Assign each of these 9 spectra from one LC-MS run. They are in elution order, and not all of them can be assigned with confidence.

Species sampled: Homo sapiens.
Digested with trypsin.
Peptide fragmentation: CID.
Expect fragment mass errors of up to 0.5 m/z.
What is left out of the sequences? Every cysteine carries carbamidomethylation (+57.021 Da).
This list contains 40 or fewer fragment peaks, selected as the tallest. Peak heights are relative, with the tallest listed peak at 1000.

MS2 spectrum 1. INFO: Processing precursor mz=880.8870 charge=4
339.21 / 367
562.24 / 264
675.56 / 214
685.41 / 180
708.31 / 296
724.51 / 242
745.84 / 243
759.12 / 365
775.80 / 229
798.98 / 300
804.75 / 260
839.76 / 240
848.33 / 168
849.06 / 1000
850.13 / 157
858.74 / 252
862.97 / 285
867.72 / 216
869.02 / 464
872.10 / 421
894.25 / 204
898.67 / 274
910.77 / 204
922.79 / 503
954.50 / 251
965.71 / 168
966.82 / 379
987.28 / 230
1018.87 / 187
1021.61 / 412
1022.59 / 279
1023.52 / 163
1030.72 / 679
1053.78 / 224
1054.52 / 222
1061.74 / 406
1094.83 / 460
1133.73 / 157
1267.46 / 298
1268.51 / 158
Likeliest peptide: THTNISESHPNATFSAVGEASICEDDWNSGER isolated at M+2
Chance of being right: 40%
Could also be: THTNISESHPN(+0.98)ATFSAVGEASICEDDWNSGER isolated at M+1, 10%; THTN(+0.98)ISESHPNATFSAVGEASICEDDWNSGER isolated at M+1, 5%
Either deamidation, or the instrument picked a heavier isotope.
Matched peaks for the first candidate:
339.21 / 367 ?
562.24 / 264 y5
675.56 / 214 ?
685.41 / 180 ?
708.31 / 296 ?
724.51 / 242 ?
745.84 / 243 ?
759.12 / 365 ?
775.80 / 229 ?
798.98 / 300 ?
804.75 / 260 b23+++
839.76 / 240 ?
848.33 / 168 b16++
849.06 / 1000 ?
850.13 / 157 ?
858.74 / 252 ?
862.97 / 285 y15++
867.72 / 216 ?
869.02 / 464 ?
872.10 / 421 ?
894.25 / 204 ?
898.67 / 274 ?
910.77 / 204 ?
922.79 / 503 ?
954.50 / 251 ?
965.71 / 168 ?
966.82 / 379 ?
987.28 / 230 ?
1018.87 / 187 ?
1021.61 / 412 ?
1022.59 / 279 ?
1023.52 / 163 ?
1030.72 / 679 ?
1053.78 / 224 b29+++
1054.52 / 222 ?
1061.74 / 406 ?
1094.83 / 460 ?
1133.73 / 157 ?
1267.46 / 298 y10
1268.51 / 158 y10 13C

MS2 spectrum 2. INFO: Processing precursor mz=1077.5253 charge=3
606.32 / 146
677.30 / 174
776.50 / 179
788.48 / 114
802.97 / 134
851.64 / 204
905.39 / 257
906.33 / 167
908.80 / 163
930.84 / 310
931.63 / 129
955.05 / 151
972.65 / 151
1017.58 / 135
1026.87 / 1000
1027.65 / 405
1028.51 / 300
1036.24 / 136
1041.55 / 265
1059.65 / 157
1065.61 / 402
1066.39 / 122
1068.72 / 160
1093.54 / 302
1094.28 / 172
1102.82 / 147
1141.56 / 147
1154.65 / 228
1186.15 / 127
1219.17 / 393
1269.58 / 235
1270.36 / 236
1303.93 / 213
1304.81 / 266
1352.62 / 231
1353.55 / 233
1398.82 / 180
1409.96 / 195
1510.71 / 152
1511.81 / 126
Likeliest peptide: QQTQHAVEGDCDIHVLKQ(+0.98)DGQFSVLFTK isolated at M+1
Chance of being right: 70%
Could also be: Q(+0.98)QTQHAVEGDCDIHVLKQ(+0.98)DGQFSVLFTK, 5%; QQTQ(+0.98)HAVEGDCDIHVLKQ(+0.98)DGQFSVLFTK, 5%
Matched peaks for the first candidate:
606.32 / 146 b5-NH3
677.30 / 174 b6-NH3 or y6-NH3
776.50 / 179 ?
788.48 / 114 ?
802.97 / 134 ?
851.64 / 204 ?
905.39 / 257 b8-NH3
906.33 / 167 b8-NH3 13C
908.80 / 163 ?
930.84 / 310 y16++
931.63 / 129 ?
955.05 / 151 ?
972.65 / 151 ?
1017.58 / 135 ?
1026.87 / 1000 ?
1027.65 / 405 ?
1028.51 / 300 ?
1036.24 / 136 ?
1041.55 / 265 ?
1059.65 / 157 y18-H2O++
1065.61 / 402 ?
1066.39 / 122 ?
1068.72 / 160 y18++
1093.54 / 302 b19-H2O++
1094.28 / 172 b10 or b19-NH3++
1102.82 / 147 b19++
1141.56 / 147 y10
1154.65 / 228 y20++
1186.15 / 127 b21-H2O++
1219.17 / 393 y21++
1269.58 / 235 ?
1270.36 / 236 y11
1303.93 / 213 y23++ or b23-NH3++
1304.81 / 266 ?
1352.62 / 231 b24-H2O++ or b12-NH3
1353.55 / 233 ?
1398.82 / 180 y12
1409.96 / 195 ?
1510.71 / 152 ?
1511.81 / 126 ?

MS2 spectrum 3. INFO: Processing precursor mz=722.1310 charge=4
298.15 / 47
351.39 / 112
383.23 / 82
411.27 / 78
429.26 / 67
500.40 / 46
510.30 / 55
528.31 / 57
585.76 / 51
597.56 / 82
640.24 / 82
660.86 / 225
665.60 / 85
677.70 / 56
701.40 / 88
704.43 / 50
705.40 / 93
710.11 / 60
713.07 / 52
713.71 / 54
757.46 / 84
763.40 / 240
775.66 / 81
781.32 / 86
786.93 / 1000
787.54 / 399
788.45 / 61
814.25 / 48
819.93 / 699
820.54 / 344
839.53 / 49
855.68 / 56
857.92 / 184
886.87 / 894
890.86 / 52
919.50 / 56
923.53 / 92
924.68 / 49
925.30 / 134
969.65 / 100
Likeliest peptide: LDSLVAQQLQSKNECGILADPKGPFR isolated at M+1
Chance of being right: 80%
Could also be: none close
Matched peaks:
298.15 / 47 b3-H2O
351.39 / 112 y6++
383.23 / 82 ?
411.27 / 78 b4-H2O
429.26 / 67 b4
500.40 / 46 ?
510.30 / 55 b5-H2O
528.31 / 57 b5
585.76 / 51 ?
597.56 / 82 ?
640.24 / 82 ?
660.86 / 225 ?
665.60 / 85 ?
677.70 / 56 ?
701.40 / 88 y6
704.43 / 50 b13-H2O++
705.40 / 93 ?
710.11 / 60 ?
713.07 / 52 ?
713.71 / 54 b13++
757.46 / 84 ?
763.40 / 240 ?
775.66 / 81 ?
781.32 / 86 ?
786.93 / 1000 ?
787.54 / 399 y14++
788.45 / 61 ?
814.25 / 48 ?
819.93 / 699 ?
820.54 / 344 ?
839.53 / 49 ?
855.68 / 56 ?
857.92 / 184 b15++
886.87 / 894 b16++
890.86 / 52 ?
919.50 / 56 ?
923.53 / 92 ?
924.68 / 49 ?
925.30 / 134 ?
969.65 / 100 ?

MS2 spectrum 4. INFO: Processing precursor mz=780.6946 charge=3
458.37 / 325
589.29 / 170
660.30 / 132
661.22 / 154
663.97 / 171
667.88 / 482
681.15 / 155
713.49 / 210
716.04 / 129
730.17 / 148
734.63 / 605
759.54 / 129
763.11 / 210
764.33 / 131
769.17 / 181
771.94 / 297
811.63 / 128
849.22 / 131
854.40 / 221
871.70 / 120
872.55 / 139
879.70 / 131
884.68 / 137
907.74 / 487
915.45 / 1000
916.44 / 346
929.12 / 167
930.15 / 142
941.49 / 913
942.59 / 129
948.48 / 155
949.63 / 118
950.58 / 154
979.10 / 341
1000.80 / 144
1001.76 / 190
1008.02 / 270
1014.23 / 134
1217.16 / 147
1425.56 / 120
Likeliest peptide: GLTFQQN(+0.98)ASSMCVPDQDTAIR
Chance of being right: 25%
Could also be: GLTFQQ(+0.98)NASSMCVPDQDTAIR, 15%; GLTFQ(+0.98)QNASSMCVPDQDTAIR, 15%
Positional isomers that this scan does not fully resolve.
Matched peaks for the first candidate:
458.37 / 325 y8++
589.29 / 170 ?
660.30 / 132 ?
661.22 / 154 ?
663.97 / 171 b12++
667.88 / 482 ?
681.15 / 155 ?
713.49 / 210 b13++
716.04 / 129 ?
730.17 / 148 ?
734.63 / 605 ?
759.54 / 129 ?
763.11 / 210 ?
764.33 / 131 ?
769.17 / 181 ?
771.94 / 297 ?
811.63 / 128 ?
849.22 / 131 ?
854.40 / 221 ?
871.70 / 120 ?
872.55 / 139 ?
879.70 / 131 ?
884.68 / 137 ?
907.74 / 487 ?
915.45 / 1000 y8
916.44 / 346 y8 13C
929.12 / 167 ?
930.15 / 142 ?
941.49 / 913 ?
942.59 / 129 ?
948.48 / 155 b9
949.63 / 118 b9 13C
950.58 / 154 ?
979.10 / 341 ?
1000.80 / 144 ?
1001.76 / 190 ?
1008.02 / 270 ?
1014.23 / 134 ?
1217.16 / 147 ?
1425.56 / 120 b13

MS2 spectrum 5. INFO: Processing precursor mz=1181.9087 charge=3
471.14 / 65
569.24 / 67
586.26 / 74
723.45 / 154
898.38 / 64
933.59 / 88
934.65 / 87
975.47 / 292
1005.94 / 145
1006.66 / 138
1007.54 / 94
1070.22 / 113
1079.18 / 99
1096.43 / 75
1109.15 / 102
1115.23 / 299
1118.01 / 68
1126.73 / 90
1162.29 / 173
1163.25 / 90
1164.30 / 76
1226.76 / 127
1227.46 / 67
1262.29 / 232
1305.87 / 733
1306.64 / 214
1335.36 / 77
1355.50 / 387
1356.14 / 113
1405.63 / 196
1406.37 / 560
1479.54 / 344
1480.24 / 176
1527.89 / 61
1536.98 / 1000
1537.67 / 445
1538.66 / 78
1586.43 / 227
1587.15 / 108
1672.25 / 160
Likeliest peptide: SLGNVN(+0.98)FTVSAEALESQELCGTEVPSVPEHGRK isolated at M+1
Chance of being right: 75%
Could also be: SLGNVN(+0.98)FTVSAEALESQ(+0.98)ELCGTEVPSVPEHGRK, 5%; SLGN(+0.98)VNFTVSAEALESQ(+0.98)ELCGTEVPSVPEHGRK, 5%
Matched peaks for the first candidate:
471.14 / 65 b5
569.24 / 67 b6-NH3
586.26 / 74 b6
723.45 / 154 y6
898.38 / 64 ?
933.59 / 88 b9
934.65 / 87 ?
975.47 / 292 ?
1005.94 / 145 y18++
1006.66 / 138 y9
1007.54 / 94 y9 13C
1070.22 / 113 y19++
1079.18 / 99 ?
1096.43 / 75 ?
1109.15 / 102 ?
1115.23 / 299 y31+++
1118.01 / 68 ?
1126.73 / 90 y20++
1162.29 / 173 y21++
1163.25 / 90 ?
1164.30 / 76 ?
1226.76 / 127 y22++
1227.46 / 67 ?
1262.29 / 232 y23++
1305.87 / 733 y24++
1306.64 / 214 ?
1335.36 / 77 ?
1355.50 / 387 y25++
1356.14 / 113 ?
1405.63 / 196 y26++
1406.37 / 560 ?
1479.54 / 344 y27++
1480.24 / 176 ?
1527.89 / 61 y28-H2O++
1536.98 / 1000 y28++
1537.67 / 445 ?
1538.66 / 78 ?
1586.43 / 227 y29++
1587.15 / 108 ?
1672.25 / 160 y31++

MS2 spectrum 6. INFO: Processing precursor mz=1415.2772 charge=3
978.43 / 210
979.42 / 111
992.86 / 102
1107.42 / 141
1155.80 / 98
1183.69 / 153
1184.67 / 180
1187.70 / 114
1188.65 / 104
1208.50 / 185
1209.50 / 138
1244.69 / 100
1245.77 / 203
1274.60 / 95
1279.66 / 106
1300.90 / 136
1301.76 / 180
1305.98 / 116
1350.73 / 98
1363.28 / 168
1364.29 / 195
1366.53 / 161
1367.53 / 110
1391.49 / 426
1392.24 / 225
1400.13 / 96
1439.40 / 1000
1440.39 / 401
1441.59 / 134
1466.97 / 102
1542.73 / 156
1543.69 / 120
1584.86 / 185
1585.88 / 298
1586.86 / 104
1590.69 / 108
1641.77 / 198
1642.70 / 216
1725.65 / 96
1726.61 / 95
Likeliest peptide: KCDPTEVELDNQ(+0.98)IVTATQSNICDEDSATETCYTYDR isolated at M+1
Chance of being right: 50%
Could also be: KCDPTEVELDNQIVTATQ(+0.98)SNICDEDSATETCYTYDR isolated at M+1, 35%
Matched peaks for the first candidate:
978.43 / 210 y7
979.42 / 111 y7 13C
992.86 / 102 ?
1107.42 / 141 y8
1155.80 / 98 ?
1183.69 / 153 ?
1184.67 / 180 ?
1187.70 / 114 ?
1188.65 / 104 ?
1208.50 / 185 y9
1209.50 / 138 y9 13C
1244.69 / 100 ?
1245.77 / 203 ?
1274.60 / 95 ?
1279.66 / 106 y10
1300.90 / 136 y22++
1301.76 / 180 ?
1305.98 / 116 ?
1350.73 / 98 y23++
1363.28 / 168 ?
1364.29 / 195 ?
1366.53 / 161 y11
1367.53 / 110 y11 13C
1391.49 / 426 ?
1392.24 / 225 ?
1400.13 / 96 ?
1439.40 / 1000 b25++
1440.39 / 401 ?
1441.59 / 134 ?
1466.97 / 102 ?
1542.73 / 156 ?
1543.69 / 120 ?
1584.86 / 185 ?
1585.88 / 298 ?
1586.86 / 104 ?
1590.69 / 108 ?
1641.77 / 198 ?
1642.70 / 216 ?
1725.65 / 96 y14
1726.61 / 95 y14 13C

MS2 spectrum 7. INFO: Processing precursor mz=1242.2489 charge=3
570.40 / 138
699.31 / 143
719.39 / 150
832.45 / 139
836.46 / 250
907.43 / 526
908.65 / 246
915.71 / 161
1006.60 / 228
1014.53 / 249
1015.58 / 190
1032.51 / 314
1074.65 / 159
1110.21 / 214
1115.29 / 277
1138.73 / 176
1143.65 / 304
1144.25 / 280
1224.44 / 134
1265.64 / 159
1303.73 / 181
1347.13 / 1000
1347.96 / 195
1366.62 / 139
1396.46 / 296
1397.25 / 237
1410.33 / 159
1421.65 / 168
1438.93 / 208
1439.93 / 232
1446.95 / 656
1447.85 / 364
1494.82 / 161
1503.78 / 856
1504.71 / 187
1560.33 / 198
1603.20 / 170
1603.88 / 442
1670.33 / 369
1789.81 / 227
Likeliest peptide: YFAHSILTVSEEEWN(+0.98)TGQ(+0.98)TYTCVVAHEALPNR
Chance of being right: 99%
Could also be: none close
Molecular formula: C165H242N42O55S; Residues the ladder does not order: Y1-A3, W14-Y20, C22-V23, A28-L29, P30-R32
Matched peaks:
570.40 / 138 y5
699.31 / 143 y6
719.39 / 150 b6
832.45 / 139 b7
836.46 / 250 y7
907.43 / 526 y8
908.65 / 246 ?
915.71 / 161 ?
1006.60 / 228 y9
1014.53 / 249 b9-H2O
1015.58 / 190 b9-H2O 13C
1032.51 / 314 b9
1074.65 / 159 ?
1110.21 / 214 y19++
1115.29 / 277 y29+++
1138.73 / 176 ?
1143.65 / 304 ?
1144.25 / 280 ?
1224.44 / 134 ?
1265.64 / 159 y11
1303.73 / 181 y22++
1347.13 / 1000 y23++
1347.96 / 195 ?
1366.62 / 139 y12
1396.46 / 296 y24++
1397.25 / 237 ?
1410.33 / 159 ?
1421.65 / 168 ?
1438.93 / 208 ?
1439.93 / 232 ?
1446.95 / 656 y25++
1447.85 / 364 ?
1494.82 / 161 y26-H2O++
1503.78 / 856 y26++
1504.71 / 187 ?
1560.33 / 198 y27++
1603.20 / 170 ?
1603.88 / 442 y28++
1670.33 / 369 b29++
1789.81 / 227 b15-H2O

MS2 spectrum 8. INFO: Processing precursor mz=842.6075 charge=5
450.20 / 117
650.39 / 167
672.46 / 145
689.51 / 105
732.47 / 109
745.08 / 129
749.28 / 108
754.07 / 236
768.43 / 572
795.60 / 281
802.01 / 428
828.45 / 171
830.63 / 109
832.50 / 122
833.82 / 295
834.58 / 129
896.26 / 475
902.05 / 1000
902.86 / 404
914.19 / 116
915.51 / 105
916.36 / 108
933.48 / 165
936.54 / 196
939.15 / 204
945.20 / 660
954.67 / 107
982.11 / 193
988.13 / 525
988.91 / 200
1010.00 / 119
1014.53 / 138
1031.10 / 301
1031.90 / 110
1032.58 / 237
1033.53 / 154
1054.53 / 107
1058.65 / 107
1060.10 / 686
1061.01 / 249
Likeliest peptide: YFAHSILTVSEEEWNTGETYTCVVAHEALPNRVTER
Chance of being right: 80%
Could also be: none close
Matched peaks:
450.20 / 117 ?
650.39 / 167 ?
672.46 / 145 ?
689.51 / 105 b12++
732.47 / 109 ?
745.08 / 129 ?
749.28 / 108 y19+++
754.07 / 236 b13++
768.43 / 572 y20+++
795.60 / 281 ?
802.01 / 428 y21+++
828.45 / 171 ?
830.63 / 109 ?
832.50 / 122 b7
833.82 / 295 ?
834.58 / 129 ?
896.26 / 475 ?
902.05 / 1000 y23+++
902.86 / 404 ?
914.19 / 116 ?
915.51 / 105 b8-H2O
916.36 / 108 ?
933.48 / 165 b8
936.54 / 196 ?
939.15 / 204 ?
945.20 / 660 y24+++
954.67 / 107 b16++
982.11 / 193 ?
988.13 / 525 y25+++
988.91 / 200 ?
1010.00 / 119 ?
1014.53 / 138 b9-H2O
1031.10 / 301 y26+++
1031.90 / 110 ?
1032.58 / 237 b9
1033.53 / 154 b9 13C
1054.53 / 107 ?
1058.65 / 107 y18++
1060.10 / 686 y27+++
1061.01 / 249 ?

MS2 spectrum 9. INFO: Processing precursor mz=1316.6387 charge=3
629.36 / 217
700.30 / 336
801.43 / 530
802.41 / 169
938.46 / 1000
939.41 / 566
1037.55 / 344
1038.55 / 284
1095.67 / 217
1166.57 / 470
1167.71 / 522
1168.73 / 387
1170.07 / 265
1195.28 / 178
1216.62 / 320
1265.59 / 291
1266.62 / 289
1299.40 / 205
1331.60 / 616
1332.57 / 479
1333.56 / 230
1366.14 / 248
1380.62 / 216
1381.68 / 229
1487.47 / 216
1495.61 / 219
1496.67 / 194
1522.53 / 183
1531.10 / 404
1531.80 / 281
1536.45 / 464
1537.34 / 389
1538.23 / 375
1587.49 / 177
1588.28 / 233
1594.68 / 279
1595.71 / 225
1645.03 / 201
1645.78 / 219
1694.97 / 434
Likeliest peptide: VTCVVVDISKDDPEVQ(+0.98)FSWFVDDVEVHTAQTQPR isolated at M+1
Chance of being right: 75%
Could also be: VTCVVVDISKDDPEVQFSWFVDDVEVHTAQ(+0.98)TQPR isolated at M+1, 15%
Matched peaks for the first candidate:
629.36 / 217 y5
700.30 / 336 y6
801.43 / 530 y7
802.41 / 169 y7 13C
938.46 / 1000 y8
939.41 / 566 y8 13C
1037.55 / 344 y9
1038.55 / 284 y9 13C
1095.67 / 217 ?
1166.57 / 470 y10
1167.71 / 522 ?
1168.73 / 387 ?
1170.07 / 265 ?
1195.28 / 178 ?
1216.62 / 320 b11
1265.59 / 291 y11
1266.62 / 289 y11 13C
1299.40 / 205 ?
1331.60 / 616 b12
1332.57 / 479 b12 13C
1333.56 / 230 ?
1366.14 / 248 y23++
1380.62 / 216 y12
1381.68 / 229 y12 13C
1487.47 / 216 y25++
1495.61 / 219 y13
1496.67 / 194 y13 13C
1522.53 / 183 ?
1531.10 / 404 y26++
1531.80 / 281 ?
1536.45 / 464 ?
1537.34 / 389 ?
1538.23 / 375 ?
1587.49 / 177 y27++
1588.28 / 233 ?
1594.68 / 279 y14
1595.71 / 225 y14 13C
1645.03 / 201 y28++
1645.78 / 219 ?
1694.97 / 434 y29++